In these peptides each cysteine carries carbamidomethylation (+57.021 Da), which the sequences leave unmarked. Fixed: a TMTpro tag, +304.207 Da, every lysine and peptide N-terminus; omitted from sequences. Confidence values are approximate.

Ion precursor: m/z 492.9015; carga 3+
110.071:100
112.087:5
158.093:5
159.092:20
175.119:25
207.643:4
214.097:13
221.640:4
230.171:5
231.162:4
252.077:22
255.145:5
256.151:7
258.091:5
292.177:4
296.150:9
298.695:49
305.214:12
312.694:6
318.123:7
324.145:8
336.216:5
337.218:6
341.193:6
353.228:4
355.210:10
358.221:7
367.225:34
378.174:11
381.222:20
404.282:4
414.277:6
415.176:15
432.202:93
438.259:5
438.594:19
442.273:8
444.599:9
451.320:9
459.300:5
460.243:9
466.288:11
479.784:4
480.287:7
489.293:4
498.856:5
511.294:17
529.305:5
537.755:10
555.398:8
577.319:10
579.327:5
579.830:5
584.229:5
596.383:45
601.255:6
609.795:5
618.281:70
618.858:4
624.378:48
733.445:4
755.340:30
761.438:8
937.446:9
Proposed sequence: HS[+79.9663]IHWPCR, 99%
Formula: C56[13C]7H95N18[15N]2O17PS
Calculated mass: 1475.6818 Da
Error: +0.6 ppm
Backbone bonds with an ion: 5 of 7
Protein match: X-ray repair cross-complementing protein 5 (XRCC5, P13010)
Location: 243-250
Observed mass: 1475.683 Da
Order taken from the database: S2-I3, P6-C7
Peak annotations:
* 110.071 = imm. H
* 112.087 = imm. R-NH3
* 158.093 = y1-NH3
* 159.092 = imm. W
* 175.119 = y1
* 221.640 = b1 2+
* 256.151 = b2-H3PO4 2+
* 258.091 = int PC
* 296.150 = int HW-CO
* 305.214 = cleaved tag
* 312.694 = b3-H3PO4 2+
* 318.123 = y2-NH3
* 324.145 = int HW
* 378.174 = y5 2+
* 381.222 = b4-H3PO4 2+
* 414.277 = a1
* 415.176 = y3-NH3
* 432.202 = y3
* 442.273 = b1
* 460.243 = precursor-H3PO4 3+
* 511.294 = b2-H3PO4
* 601.255 = y4-NH3
* 618.281 = y4
* 624.378 = b3-H3PO4
* 755.340 = y5
* 761.438 = b4-H3PO4
* 937.446 = y7-H3PO4

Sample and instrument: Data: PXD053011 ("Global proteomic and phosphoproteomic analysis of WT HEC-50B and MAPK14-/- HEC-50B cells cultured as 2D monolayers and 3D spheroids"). The origin of the sample is Homo sapiens. The sample: strain: HEC-50B; material: cells; time: 12 days culture; extract: phosphopeptides (Fe-NTA enrichment); mixed conditions: wild type and MAPK14 knockout, 2D monolayer and 3D spheroid; fraction: 2. Protein digestion was performed with trypsin. Setup: Orbitrap Exploris 480, HCD.